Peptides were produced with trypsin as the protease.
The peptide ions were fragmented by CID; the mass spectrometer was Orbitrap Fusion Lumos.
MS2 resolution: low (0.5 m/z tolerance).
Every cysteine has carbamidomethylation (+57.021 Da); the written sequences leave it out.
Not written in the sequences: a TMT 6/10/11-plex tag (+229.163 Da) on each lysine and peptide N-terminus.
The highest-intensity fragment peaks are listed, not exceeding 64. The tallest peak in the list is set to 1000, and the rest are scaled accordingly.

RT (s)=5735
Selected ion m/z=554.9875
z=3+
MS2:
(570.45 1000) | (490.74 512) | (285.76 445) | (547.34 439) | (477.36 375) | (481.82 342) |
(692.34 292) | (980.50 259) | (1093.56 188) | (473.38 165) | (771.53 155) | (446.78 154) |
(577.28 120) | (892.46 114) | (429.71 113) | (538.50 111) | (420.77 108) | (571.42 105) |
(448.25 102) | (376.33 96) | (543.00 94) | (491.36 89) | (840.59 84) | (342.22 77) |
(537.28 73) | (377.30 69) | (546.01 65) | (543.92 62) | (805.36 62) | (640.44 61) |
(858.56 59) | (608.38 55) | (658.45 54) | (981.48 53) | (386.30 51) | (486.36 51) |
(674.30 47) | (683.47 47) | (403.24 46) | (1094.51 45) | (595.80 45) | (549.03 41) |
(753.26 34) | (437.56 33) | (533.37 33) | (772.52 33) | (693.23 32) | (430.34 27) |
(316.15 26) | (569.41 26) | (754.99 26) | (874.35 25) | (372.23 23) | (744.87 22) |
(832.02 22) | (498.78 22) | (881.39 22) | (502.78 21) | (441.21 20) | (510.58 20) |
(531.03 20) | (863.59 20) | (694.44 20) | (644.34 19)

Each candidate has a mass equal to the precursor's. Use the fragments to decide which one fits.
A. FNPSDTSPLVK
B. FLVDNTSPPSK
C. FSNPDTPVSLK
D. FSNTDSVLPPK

D
b and y ions matched in the spectrum: 8 for A, 5 for B, 7 for C and 12 for D.

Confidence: very high
Annotated peaks: 376.33 [y1], 473.38 [y2], 570.45 [y3], 285.76 [y3^2+], 683.47 [y4], 881.39 [b6], 441.21 [b6^2+], 980.50 [b7], 490.74 [b7^2+], 1093.56 [b8], 547.34 [b8^2+], 481.82 [b7-H2O^2+], 538.50 [b8-H2O^2+], 571.42 [y3 isotope], 981.48 [b7 isotope], 1094.51 [b8 isotope]